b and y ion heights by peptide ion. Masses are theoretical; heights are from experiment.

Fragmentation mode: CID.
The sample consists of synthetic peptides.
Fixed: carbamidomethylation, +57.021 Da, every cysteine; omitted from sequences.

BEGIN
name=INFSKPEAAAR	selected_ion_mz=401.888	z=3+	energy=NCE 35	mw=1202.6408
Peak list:
159.100=1 <y3++>
175.119=4 <y1+>
194.619=1 <y4++>
228.134=18 <b2+>
246.156=1 <y2+>
259.140=1 <y5++>
295.668=1 <b5++>
307.666=4 <y6++>
317.193=2 <y3+>
344.195=1 <b6++>
371.714=5 <y7++>
375.203=4 <b3+>
388.230=2 <y4+>
415.230=12 <y8++>
444.235=1 <b8++>
462.235=1 <b4+>
479.753=3 <b9++>
488.764=100 <y9++>
515.272=1 <b10++>
517.273=1 <y5+>
545.786=35 <y10++>
590.330=1 <b5+>
614.326=5 <y6+>
687.382=1 <b6+>
742.421=1 <y7+>
816.425=1 <b7+>
829.453=1 <y8+>
887.462=1 <b8+>
END

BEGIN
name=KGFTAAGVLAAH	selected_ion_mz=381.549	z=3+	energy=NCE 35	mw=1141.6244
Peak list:
114.061=1 <y2++>
149.579=1 <y3++>
156.077=14 <y1+>
167.100=1 <b3++>
186.124=1 <b2+>
206.121=21 <y4++>
227.114=7 <y2+>
253.142=2 <b5++>
255.655=7 <y5++>
284.166=9 <y6++>
288.661=8 <b6++>
298.151=38 <y3+>
317.171=10 <b7++>
319.685=11 <y7++>
333.192=1 <b3+>
355.203=2 <y8++>
366.706=61 <b8++>
411.235=100 <y4+>
423.248=36 <b9++>
434.240=2 <b4+>
458.766=9 <b10++>
479.261=13 <y10++>
494.285=4 <b11++>
505.277=31 <b5+>
510.303=5 <y5+>
567.325=10 <y6+>
576.314=12 <b6+>
633.336=38 <b7+>
638.362=1 <y7+>
709.399=1 <y8+>
732.404=22 <b8+>
845.488=1 <b9+>
957.515=1 <y10+>
END

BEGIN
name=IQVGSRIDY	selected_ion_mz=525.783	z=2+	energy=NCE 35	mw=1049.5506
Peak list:
182.081=2 <y1+>
242.150=42 <b2+>
297.108=4 <y2+>
321.190=1 <b6++>
327.166=1 <y5++>
341.218=14 <b3+>
355.677=1 <y6++>
377.732=1 <b7++>
398.240=1 <b4+>
405.211=1 <y7++>
410.192=1 <y3+>
435.246=17 <b8++>
469.241=7 <y8++>
485.272=1 <b5+>
566.293=2 <y4+>
641.373=2 <b6+>
653.325=3 <y5+>
710.347=37 <y6+>
754.457=9 <b7+>
809.415=100 <y7+>
869.484=7 <b8+>
937.474=1 <y8+>
END

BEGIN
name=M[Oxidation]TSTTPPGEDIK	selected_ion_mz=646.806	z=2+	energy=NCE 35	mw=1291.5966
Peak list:
249.090=12 <b2+>
260.197=4 <y2+>
336.122=2 <b3+>
375.224=3 <y3+>
378.200=1 <y7++>
437.170=4 <b4+>
479.248=1 <y9++>
504.266=1 <y4+>
538.218=19 <b5+>
561.288=3 <y5+>
573.288=1 <y11++>
635.271=1 <b6+>
658.341=5 <y6+>
732.323=1 <b7+>
755.393=100 <y7+>
789.345=1 <b8+>
856.441=23 <y8+>
918.387=2 <b9+>
957.489=14 <y9+>
1033.414=7 <b10+>
1044.521=16 <y10+>
1145.568=1 <y11+>
1146.498=3 <b11+>
END

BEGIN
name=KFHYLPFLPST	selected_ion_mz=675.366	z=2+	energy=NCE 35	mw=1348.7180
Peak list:
207.098=1 <y2+>
276.171=1 <b2+>
304.150=34 <y3+>
345.192=1 <b5++>
413.230=3 <b3+>
417.234=4 <y4+>
467.253=1 <b7++>
523.795=6 <b8++>
537.785=1 <y9++>
564.303=1 <y5+>
572.321=17 <b9++>
576.293=6 <b4+>
611.319=1 <y10++>
615.837=23 <b10++>
661.356=31 <y6+>
689.377=36 <b5+>
774.440=7 <y7+>
786.430=2 <b6+>
933.498=7 <b7+>
937.503=2 <y8+>
1046.582=100 <b8+>
1074.562=2 <y9+>
1143.635=1 <b9+>
1221.630=1 <y10+>
1230.667=1 <b10+>
END

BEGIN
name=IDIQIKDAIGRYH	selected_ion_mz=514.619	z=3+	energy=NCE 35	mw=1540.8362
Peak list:
156.077=3 <y1+>
229.118=8 <b2+>
238.124=1 <y3++>
266.635=3 <y4++>
319.140=1 <y2+>
323.177=7 <y5++>
342.202=3 <b3+>
356.224=1 <b6++>
358.696=24 <y6++>
413.737=2 <b7++>
416.209=3 <y7++>
449.256=4 <b8++>
470.261=12 <b4+>
475.241=4 <y3+>
480.257=10 <y8++>
505.798=9 <b9++>
532.263=49 <y4+>
536.799=19 <y9++>
583.345=6 <b5+>
600.828=23 <y10++>
612.359=1 <b11++>
645.347=9 <y5+>
657.370=100 <y11++>
693.891=13 <b12++>
711.440=1 <b6+>
714.883=79 <y12++>
716.384=12 <y6+>
826.467=7 <b7+>
831.411=4 <y7+>
897.504=15 <b8+>
1010.588=1 <b9+>
1072.590=1 <y9+>
END

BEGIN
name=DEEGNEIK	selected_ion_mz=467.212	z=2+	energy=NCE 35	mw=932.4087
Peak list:
147.113=7 <y1+>
245.077=51 <b2+>
252.145=1 <y4++>
260.197=7 <y2+>
345.177=33 <y6++>
374.119=15 <b3+>
389.239=13 <y3+>
409.698=7 <y7++>
431.141=7 <b4+>
503.282=3 <y4+>
545.184=5 <b5+>
560.304=44 <y5+>
674.226=4 <b6+>
689.346=100 <y6+>
787.310=12 <b7+>
818.389=1 <y7+>
END

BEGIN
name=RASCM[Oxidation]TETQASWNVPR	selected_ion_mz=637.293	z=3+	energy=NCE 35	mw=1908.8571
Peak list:
186.124=1 <y3++>
228.146=1 <b2+>
238.108=1 <b4++>
243.145=1 <y4++>
272.172=30 <y2+>
315.178=1 <b3+>
336.185=2 <y5++>
362.149=2 <b6++>
371.240=7 <y3+>
379.701=2 <y6++>
415.219=3 <y7++>
426.671=2 <b7++>
475.208=2 <b4+>
477.194=8 <b8++>
479.249=3 <y8++>
485.283=13 <y4+>
541.224=14 <b9++>
576.742=26 <b10++>
594.294=8 <y10++>
620.258=33 <b11++>
622.244=24 <b5+>
644.818=1 <y11++>
671.362=16 <y5+>
713.298=8 <b12++>
718.335=2 <y12++>
723.291=5 <b6+>
758.394=29 <y6+>
770.319=16 <b13++>
798.351=2 <y13++>
819.854=100 <b14++>
829.432=16 <y7+>
841.867=5 <y14++>
852.334=8 <b7+>
868.380=4 <b15++>
877.385=2 <y15++>
953.382=4 <b8+>
957.490=3 <y8+>
1058.538=3 <y9+>
1081.440=2 <b9+>
1152.477=2 <b10+>
1187.580=1 <y10+>
1239.509=1 <b11+>
END

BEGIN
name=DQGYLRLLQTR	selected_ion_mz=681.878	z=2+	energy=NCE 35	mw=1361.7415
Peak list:
244.093=1 <b2+>
276.167=1 <y2+>
301.114=1 <b3+>
367.185=1 <b6++>
404.225=1 <y3+>
450.293=1 <y7++>
464.178=1 <b4+>
480.269=1 <b8++>
517.309=1 <y4+>
531.825=1 <y8++>
544.298=1 <b9++>
560.335=2 <y9++>
577.262=1 <b5+>
594.822=1 <b10++>
624.365=100 <y10++>
630.393=3 <y5+>
733.363=1 <b6+>
786.494=1 <y6+>
846.447=1 <b7+>
899.578=1 <y7+>
959.531=1 <b8+>
1062.642=1 <y8+>
1087.589=1 <b9+>
1119.663=1 <y9+>
1188.637=1 <b10+>
1247.722=1 <y10+>
END

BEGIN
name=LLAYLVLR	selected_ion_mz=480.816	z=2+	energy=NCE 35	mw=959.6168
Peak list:
175.119=3 <y1+>
227.175=35 <b2+>
288.203=8 <y2+>
298.213=12 <b3+>
332.213=1 <y5++>
367.732=2 <y6++>
387.271=15 <y3+>
424.274=1 <y7++>
461.276=10 <b4+>
500.355=18 <y4+>
574.360=10 <b5+>
663.419=25 <y5+>
673.428=7 <b6+>
734.456=100 <y6+>
786.512=6 <b7+>
847.540=3 <y7+>
END

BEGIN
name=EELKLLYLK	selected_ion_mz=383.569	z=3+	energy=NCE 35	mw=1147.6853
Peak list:
147.113=2 <y1+>
212.134=5 <y3++>
259.092=1 <b2+>
260.197=6 <y2+>
268.676=5 <y4++>
325.218=11 <y5++>
363.723=1 <b6++>
389.265=13 <y6++>
423.260=100 <y3+>
445.807=6 <y7++>
500.271=1 <b4+>
501.797=1 <b8++>
510.329=1 <y8++>
536.344=13 <y4+>
613.356=1 <b5+>
649.428=3 <y5+>
726.440=1 <b6+>
889.503=1 <b7+>
END

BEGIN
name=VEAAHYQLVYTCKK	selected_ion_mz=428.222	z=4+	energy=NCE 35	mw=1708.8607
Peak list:
138.108=1 <y2++>
147.113=1 <y1+>
179.434=1 <y4+++>
218.123=1 <y3++>
229.118=8 <b2+>
254.629=1 <b5++>
268.647=1 <y4++>
275.208=1 <y2+>
300.155=1 <b3+>
336.161=1 <b6++>
347.192=1 <y8+++>
350.178=3 <y5++>
371.193=1 <b4+>
399.713=2 <y6++>
400.190=2 <b7++>
401.546=3 <y9+++>
435.238=1 <y3+>
447.232=6 <y10+++>
456.732=2 <b8++>
470.911=4 <y11+++>
494.590=100 <y12+++>
506.267=1 <b9++>
508.251=1 <b5+>
520.284=1 <y8++>
521.926=1 <b13+++>
536.286=2 <y4+>
537.605=32 <y13+++>
587.798=1 <b10++>
670.345=2 <y10++>
671.315=1 <b6+>
699.349=6 <y5+>
705.864=1 <y11++>
718.337=1 <b12++>
741.382=1 <y12++>
782.385=1 <b13++>
798.418=1 <y6+>
799.373=1 <b7+>
805.903=1 <y13++>
911.502=1 <y7+>
912.457=1 <b8+>
1011.526=1 <b9+>
1202.624=1 <y9+>
END